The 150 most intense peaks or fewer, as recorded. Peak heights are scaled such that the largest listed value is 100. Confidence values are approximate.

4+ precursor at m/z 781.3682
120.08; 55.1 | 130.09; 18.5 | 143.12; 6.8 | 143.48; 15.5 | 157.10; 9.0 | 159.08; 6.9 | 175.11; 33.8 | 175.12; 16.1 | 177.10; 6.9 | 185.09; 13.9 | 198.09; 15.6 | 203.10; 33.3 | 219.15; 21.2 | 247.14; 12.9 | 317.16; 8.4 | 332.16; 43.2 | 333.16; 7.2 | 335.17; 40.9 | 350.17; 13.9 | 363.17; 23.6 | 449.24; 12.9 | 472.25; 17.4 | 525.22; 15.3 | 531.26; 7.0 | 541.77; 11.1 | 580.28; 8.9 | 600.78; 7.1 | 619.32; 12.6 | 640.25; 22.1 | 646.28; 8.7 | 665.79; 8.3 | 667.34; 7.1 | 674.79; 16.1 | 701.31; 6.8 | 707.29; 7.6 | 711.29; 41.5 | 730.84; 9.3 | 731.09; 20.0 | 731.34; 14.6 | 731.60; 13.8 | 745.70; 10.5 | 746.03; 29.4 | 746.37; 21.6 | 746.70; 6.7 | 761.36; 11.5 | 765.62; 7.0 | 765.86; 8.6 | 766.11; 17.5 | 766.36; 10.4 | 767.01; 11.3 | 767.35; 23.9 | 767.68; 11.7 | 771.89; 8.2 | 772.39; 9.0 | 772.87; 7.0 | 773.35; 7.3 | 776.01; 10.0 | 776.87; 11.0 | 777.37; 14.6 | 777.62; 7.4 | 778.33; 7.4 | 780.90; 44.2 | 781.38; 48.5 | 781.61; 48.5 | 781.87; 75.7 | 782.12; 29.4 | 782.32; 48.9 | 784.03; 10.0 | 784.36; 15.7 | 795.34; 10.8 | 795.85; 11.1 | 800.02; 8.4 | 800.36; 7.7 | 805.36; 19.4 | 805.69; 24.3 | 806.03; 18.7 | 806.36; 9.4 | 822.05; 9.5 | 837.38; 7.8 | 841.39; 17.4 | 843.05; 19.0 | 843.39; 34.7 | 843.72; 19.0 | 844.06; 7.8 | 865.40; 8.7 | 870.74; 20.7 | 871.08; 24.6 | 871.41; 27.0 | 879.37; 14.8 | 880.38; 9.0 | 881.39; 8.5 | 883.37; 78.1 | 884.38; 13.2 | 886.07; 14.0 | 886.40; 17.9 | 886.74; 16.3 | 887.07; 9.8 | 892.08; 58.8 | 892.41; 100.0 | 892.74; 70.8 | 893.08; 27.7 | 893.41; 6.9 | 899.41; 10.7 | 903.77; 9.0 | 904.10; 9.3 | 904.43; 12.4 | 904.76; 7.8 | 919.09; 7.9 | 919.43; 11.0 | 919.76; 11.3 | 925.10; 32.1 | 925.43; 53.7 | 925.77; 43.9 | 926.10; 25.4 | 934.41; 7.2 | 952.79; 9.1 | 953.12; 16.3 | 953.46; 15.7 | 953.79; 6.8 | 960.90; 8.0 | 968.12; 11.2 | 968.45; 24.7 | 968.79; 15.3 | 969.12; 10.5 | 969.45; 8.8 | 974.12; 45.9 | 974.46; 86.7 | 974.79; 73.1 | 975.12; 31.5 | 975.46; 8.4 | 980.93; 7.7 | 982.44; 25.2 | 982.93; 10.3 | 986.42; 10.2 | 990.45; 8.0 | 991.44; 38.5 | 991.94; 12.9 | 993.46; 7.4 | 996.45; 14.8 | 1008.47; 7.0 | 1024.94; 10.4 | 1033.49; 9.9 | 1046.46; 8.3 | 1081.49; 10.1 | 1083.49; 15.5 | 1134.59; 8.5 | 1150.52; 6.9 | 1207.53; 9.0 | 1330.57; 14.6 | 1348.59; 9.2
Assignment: TTFVFLDHLKDTDTSGM[+15.9949]DSTM[+15.9949]KFPAER
Assignment confidence: confident
Other contenders: -
Elemental formula: C135H208N34O47S2
Calculated monoisotopic mass: 3121.4373 Da
Protein: Chromosome condensation protein dpy-27 (dpy-27, P48996)
Residues: 675-701
Fragment matches: y23^3 iso1 = 892.41, y25^3 iso1 = 974.46, y25^3 iso2 = 974.79, y23^3 iso2 = 892.74, y23^3 = 892.08, imm. F = 120.08, y24^3 iso1 = 925.43, y25^3 = 974.12, y24^3 iso2 = 925.77, b3-H2O = 332.16, y22^3 iso1 = 843.39, a2 = 175.11, b2 = 203.10, y24^3 = 925.10, y25^3 iso3 = 975.12, y23^3 iso3 = 893.08, y24^3 iso3 = 926.10, y21^3 iso1 = 805.69, y20^3 iso1 = 767.35, y25^4 iso1 = 731.09, y21^3 = 805.36, y22^3 iso2 = 843.72, y22^3 = 843.05, y21^3 iso2 = 806.03, y4 = 472.25, y1 = 175.12, y25^4 iso2 = 731.34, b2-H2O = 185.09, b3 = 350.17, y25^4 iso3 = 731.60, b4 = 449.24, y5 = 619.32, y20^3 iso2 = 767.68, y20^3 = 767.01, y9^2 = 541.77, prec-H2O^4 = 776.87, y18^2 = 1024.94, y19^2 = 1081.49, y21^3 iso3 = 806.36, y25^4 = 730.84, y21^2 = 1207.53, y17^2 = 960.90, y22^3 iso3 = 844.06, b3-H2O iso1 = 333.16, y12^2 = 701.31

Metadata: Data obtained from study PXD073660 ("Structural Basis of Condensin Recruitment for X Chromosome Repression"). The sample was obtained from Caenorhabditis elegans. Sample conditions: treatment: BS3 cross-linking; dose: 0.5 mM BS3; extract: in-gel trypsin digest of cross-linked bands. The peptides come from proteins digested with trypsin. The peptides were measured on Orbitrap Ascend.